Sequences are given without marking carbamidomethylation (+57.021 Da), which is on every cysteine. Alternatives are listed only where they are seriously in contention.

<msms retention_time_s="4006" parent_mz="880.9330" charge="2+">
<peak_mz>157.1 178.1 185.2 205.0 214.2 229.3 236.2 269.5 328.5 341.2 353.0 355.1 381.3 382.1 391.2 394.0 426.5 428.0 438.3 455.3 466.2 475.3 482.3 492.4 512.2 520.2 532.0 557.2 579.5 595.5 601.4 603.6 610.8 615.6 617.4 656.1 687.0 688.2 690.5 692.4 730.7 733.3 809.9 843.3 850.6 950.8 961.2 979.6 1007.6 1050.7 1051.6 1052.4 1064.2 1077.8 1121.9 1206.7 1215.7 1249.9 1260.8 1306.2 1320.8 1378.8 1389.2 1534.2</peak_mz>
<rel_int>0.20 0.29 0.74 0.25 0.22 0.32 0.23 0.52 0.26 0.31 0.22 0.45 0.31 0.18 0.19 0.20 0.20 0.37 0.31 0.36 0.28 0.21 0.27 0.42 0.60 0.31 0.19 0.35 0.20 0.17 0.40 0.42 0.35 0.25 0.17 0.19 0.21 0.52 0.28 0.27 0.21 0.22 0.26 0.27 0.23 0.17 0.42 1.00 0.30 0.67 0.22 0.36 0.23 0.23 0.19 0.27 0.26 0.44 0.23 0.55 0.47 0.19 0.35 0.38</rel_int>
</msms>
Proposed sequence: DLVLAQAACTDSNINR
Estimated probability: 0.99
Runners-up: nothing close
Modified residues: only the fixed ones
Chemical formula: C71H121N23O27S
Monoisotopic mass: 1759.8523 Da
Explained intensity: 20%
Bond coverage: 8 of 15
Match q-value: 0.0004
Species: Deinococcus radiodurans
Measured neutral mass: 1759.851 Da
Order taken from the database: D1-L2, C9-D11, S12-R16
Annotated peaks:
979.6: y8
1050.7: y9
1320.8: y12
1249.9: y11
603.6: y5
229.3: b2
328.5: b3
1051.6: y9 M+1
1121.9: y10

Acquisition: Digested with trypsin. Fragmented using HCD. Expect fragment mass errors of up to 0.5 m/z.